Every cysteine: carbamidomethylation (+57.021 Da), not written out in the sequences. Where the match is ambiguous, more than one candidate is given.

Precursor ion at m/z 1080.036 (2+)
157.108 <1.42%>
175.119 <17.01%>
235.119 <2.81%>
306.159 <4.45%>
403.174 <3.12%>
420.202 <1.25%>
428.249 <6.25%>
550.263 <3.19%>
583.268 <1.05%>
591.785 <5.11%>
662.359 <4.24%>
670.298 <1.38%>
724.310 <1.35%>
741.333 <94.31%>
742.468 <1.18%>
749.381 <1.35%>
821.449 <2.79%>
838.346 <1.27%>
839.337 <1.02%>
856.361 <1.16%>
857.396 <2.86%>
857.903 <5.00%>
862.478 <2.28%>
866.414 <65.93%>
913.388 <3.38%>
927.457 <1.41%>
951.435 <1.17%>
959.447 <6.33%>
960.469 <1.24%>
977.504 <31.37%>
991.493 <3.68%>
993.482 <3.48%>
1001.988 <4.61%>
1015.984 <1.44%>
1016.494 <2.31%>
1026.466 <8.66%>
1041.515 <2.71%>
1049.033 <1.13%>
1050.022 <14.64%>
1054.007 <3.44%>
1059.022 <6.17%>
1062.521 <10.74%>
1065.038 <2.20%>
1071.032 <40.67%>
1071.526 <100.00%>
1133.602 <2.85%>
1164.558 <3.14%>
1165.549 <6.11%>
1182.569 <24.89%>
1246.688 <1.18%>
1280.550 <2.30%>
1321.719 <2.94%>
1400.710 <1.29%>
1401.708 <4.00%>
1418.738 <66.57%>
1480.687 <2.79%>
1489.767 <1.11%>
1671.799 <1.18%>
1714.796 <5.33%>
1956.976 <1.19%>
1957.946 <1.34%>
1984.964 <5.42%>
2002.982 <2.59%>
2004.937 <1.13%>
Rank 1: KLGEPHSIDRLGDASYNMR
Confidence: near certain
Formula: C91H147N29O30S; Theoretical neutral mass: 2158.0589 Da; Cleavages seen: 15 of 18; Protein's organism: Caulobacter vibrioides; Neutral mass: 2158.057 Da; Residues the ladder does not order: G3-E4, P5-H6, S7-I8
Marked peaks: 175.119: y1, 306.159: y2, 420.202: y3, 583.268: y4, 670.298: y5, 741.333: y6, 856.361: y7, 913.388: y8, 1026.466: y9, 1182.569: y10, 591.785: y10^2+, 866.414: y15^2+, 959.447: y17^2+, 1015.984: y18^2+, 428.249: b4, 662.359: b6, 862.478: b8, 977.504: b9, 1133.602: b10, 1246.688: b11, 1418.738: b13, 1489.767: b14, 927.457: b17^2+, 1984.964: b18, 157.108: y1-H2O, 403.174: y3-NH3, 724.310: y6-NH3, 838.346: y7-H2O, 839.337: y7-NH3, 1164.558: y10-H2O, 1165.549: y10-NH3, 1480.687: y13-NH3, 1714.796: y15-NH3, 857.903: y15-NH3^2+, 960.469: b9-NH3, 1401.708: b13-NH3, 1071.032: parent-H2O^2+, 1071.526: parent-NH3^2+, 235.119: int PH, 550.263: int PHSID, 1016.494: y18^2+ isotope

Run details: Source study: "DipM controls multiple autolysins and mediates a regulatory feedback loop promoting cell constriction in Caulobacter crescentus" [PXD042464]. The material is from Caulobacter vibrioides. Experimental condition: strain: NA1000 derivative; material: cells; extract: anti-FLAG co-immunoprecipitation after formaldehyde crosslinking. The digesting enzyme was trypsin. Instrument and fragmentation method: Q Exactive Plus, HCD.